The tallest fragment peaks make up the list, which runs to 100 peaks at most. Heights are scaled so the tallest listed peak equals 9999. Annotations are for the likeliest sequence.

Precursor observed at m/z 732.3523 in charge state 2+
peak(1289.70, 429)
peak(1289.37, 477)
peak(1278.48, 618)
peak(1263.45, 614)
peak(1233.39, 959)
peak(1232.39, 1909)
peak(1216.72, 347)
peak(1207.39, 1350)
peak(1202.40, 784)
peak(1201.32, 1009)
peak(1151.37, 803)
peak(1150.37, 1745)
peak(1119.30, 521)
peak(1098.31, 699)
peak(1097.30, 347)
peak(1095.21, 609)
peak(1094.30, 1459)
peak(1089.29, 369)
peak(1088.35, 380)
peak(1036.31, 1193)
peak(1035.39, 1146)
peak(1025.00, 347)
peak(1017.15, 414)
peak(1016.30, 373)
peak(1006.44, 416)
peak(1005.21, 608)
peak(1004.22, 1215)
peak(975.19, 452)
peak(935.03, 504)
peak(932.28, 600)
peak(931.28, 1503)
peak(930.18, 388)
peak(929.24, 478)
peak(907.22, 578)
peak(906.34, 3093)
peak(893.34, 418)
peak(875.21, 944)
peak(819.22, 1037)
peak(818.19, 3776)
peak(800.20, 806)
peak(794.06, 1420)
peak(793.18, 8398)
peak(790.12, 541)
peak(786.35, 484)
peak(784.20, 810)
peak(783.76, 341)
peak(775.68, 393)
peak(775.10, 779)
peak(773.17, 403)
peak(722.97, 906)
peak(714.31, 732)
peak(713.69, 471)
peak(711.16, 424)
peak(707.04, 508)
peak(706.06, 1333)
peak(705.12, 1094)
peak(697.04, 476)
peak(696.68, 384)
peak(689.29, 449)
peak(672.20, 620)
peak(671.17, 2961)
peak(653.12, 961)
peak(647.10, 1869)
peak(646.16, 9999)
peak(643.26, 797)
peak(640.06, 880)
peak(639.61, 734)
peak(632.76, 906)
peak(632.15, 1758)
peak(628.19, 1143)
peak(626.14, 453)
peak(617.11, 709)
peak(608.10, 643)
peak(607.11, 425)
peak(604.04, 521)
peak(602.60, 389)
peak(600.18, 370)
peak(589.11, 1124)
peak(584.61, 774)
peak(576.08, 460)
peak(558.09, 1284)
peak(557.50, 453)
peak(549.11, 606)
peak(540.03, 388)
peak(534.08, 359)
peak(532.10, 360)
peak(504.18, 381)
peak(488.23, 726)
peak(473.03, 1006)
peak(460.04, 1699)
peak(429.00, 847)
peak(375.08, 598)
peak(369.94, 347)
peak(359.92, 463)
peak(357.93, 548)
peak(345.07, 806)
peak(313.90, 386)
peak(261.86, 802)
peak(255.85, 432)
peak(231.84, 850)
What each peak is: 231.84 (y(2)), 345.07 (y(3)), 429.00 (b(4)), 460.04 (y(4)), 540.03 (b(5)-H2O), 558.09 (b(5)), 589.11 (y(5)), 628.19 (y(6)-H2O), 632.15 (y(11)²⁺), 646.16 (y(6)), 647.10 (y(6) isotope), 653.12 (b(6)-H2O), 671.17 (b(6)), 672.20 (b(6) isotope), 696.68 (y(12)²⁺), 793.18 (y(7)), 794.06 (y(7) isotope), 800.20 (b(7)-H2O), 818.19 (b(7)), 819.22 (b(7) isotope), 875.21 (b(8)), 906.34 (y(8)), 907.22 (y(8) isotope), 1004.22 (b(9)), 1005.21 (b(9) isotope), 1035.39 (y(9)), 1119.30 (b(10)), 1150.37 (y(10)), 1151.37 (y(10) isotope), 1232.39 (b(11)), 1233.39 (b(11) isotope), 1263.45 (y(11)), 1289.37 (b(12))
Best hit: AEIDELFGEDIGR (99%)
PTMs: none; Formula: C63H98N16O24; Monoisotopic mass: 1462.6940 Da; Precursor error: -2.7 ppm; Intensity explained: 58%; Cleavages seen: 12 of 12; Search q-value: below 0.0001; Neutral mass: 1462.690 Da; Residues the ladder does not order: none

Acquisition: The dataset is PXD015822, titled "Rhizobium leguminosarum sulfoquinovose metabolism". Organism(s): Rhizobium cf. leguminosarum. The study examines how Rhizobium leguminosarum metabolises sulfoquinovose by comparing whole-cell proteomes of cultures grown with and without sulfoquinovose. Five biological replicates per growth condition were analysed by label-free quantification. Sample details: material: whole cell lysate; treatment: sulfoquinovose. Enzymatic digestion was performed using trypsin. For these measurements the instrument was LTQ Orbitrap Elite and fragmentation was done by CID. Fragments were measured at unit resolution, so match them within 0.5 m/z.